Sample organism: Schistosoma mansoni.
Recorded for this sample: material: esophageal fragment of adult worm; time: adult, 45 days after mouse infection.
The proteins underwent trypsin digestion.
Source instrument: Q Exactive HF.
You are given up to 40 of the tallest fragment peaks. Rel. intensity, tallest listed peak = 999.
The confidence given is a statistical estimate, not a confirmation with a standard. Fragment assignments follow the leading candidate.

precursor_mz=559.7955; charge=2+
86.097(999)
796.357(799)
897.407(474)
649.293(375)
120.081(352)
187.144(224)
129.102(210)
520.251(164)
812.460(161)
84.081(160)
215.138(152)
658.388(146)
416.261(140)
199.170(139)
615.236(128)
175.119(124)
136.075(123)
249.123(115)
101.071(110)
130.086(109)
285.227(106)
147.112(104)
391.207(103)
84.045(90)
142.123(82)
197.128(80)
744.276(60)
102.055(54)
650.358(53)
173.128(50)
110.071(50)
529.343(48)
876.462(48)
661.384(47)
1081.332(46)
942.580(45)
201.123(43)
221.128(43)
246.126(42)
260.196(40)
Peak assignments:
175.119 → y1
416.261 → y4
529.343 → y5
658.388 → y6
876.462 → y8
812.460 → y8-CH4SO
102.055 → a1
215.138 → a2
84.045 → E-H2O immonium
86.097 → L/I immonium
Proposed peptides:
1. EIAM[Oxidation]EILAGR | 99%
Mods: oxidation on M4
Formula: C47H83N13O16S
Monoisotopic mass: 1117.5801 Da
Precursor error: -3.3 ppm
Explained intensity: 30%
Bond coverage: 5 of 9
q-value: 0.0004
Neutral mass: 1117.576 Da